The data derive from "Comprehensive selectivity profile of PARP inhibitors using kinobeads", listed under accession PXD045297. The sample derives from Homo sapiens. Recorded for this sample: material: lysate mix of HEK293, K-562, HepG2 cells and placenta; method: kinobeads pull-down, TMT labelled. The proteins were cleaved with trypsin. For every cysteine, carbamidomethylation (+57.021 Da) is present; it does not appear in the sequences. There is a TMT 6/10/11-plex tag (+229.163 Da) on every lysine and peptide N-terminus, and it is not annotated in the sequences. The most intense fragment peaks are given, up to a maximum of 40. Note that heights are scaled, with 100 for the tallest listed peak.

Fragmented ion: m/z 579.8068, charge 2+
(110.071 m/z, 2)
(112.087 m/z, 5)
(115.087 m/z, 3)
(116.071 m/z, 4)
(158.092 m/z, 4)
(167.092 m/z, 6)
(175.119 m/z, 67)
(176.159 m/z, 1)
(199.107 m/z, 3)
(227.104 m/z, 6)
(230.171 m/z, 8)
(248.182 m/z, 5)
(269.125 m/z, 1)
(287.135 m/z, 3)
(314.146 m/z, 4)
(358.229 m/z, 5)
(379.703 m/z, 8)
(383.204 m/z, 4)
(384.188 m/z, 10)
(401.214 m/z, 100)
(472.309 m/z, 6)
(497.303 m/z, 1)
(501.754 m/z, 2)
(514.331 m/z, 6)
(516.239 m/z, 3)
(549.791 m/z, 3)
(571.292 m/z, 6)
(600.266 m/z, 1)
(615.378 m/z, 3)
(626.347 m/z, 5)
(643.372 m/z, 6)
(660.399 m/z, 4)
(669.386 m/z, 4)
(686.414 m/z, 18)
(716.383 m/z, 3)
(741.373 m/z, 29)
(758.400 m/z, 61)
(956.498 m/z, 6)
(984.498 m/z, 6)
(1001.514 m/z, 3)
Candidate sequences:
- QREDPER | 95%
Elemental formula: C44[13C]4H80N15[15N]O17
Precursor mass error: -0.1 ppm
Intensity explained: 83%
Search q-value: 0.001
Protein: Mitogen-activated protein kinase kinase kinase kinase 2 (MAP4K2, Q12851)
Position in protein: 450-456
Observed mass: 1157.599 Da
Residues whose order the peaks leave open: P5-E6
Fragment matches:
(110.071 m/z, 2) (unknown)
(112.087 m/z, 5) (immonium R-NH3)
(115.087 m/z, 3) (unknown)
(116.071 m/z, 4) (unknown)
(158.092 m/z, 4) (y1-NH3)
(167.092 m/z, 6) (unknown)
(175.119 m/z, 67) (y1)
(176.159 m/z, 1) (unknown)
(199.107 m/z, 3) (int PE-CO)
(227.104 m/z, 6) (int PE)
(230.171 m/z, 8) (whole tag)
(248.182 m/z, 5) (unknown)
(269.125 m/z, 1) (unknown)
(287.135 m/z, 3) (y2-NH3)
(314.146 m/z, 4) (unknown)
(358.229 m/z, 5) (b1)
(379.703 m/z, 8) (b4++)
(383.204 m/z, 4) (y3-H2O)
(384.188 m/z, 10) (y3-NH3)
(401.214 m/z, 100) (y3)
(472.309 m/z, 6) (unknown)
(497.303 m/z, 1) (b2-NH3)
(501.754 m/z, 2) (unknown)
(514.331 m/z, 6) (b2)
(516.239 m/z, 3) (y4)
(549.791 m/z, 3) (unknown)
(571.292 m/z, 6) (prec-NH3++)
(600.266 m/z, 1) (unknown)
(615.378 m/z, 3) (a3)
(626.347 m/z, 5) (b3-NH3)
(643.372 m/z, 6) (b3)
(660.399 m/z, 4) (unknown)
(669.386 m/z, 4) (unknown)
(686.414 m/z, 18) (unknown)
(716.383 m/z, 3) (unknown)
(741.373 m/z, 29) (b4-NH3)
(758.400 m/z, 61) (b4)
(956.498 m/z, 6) (a6)
(984.498 m/z, 6) (b6)
(1001.514 m/z, 3) (unknown)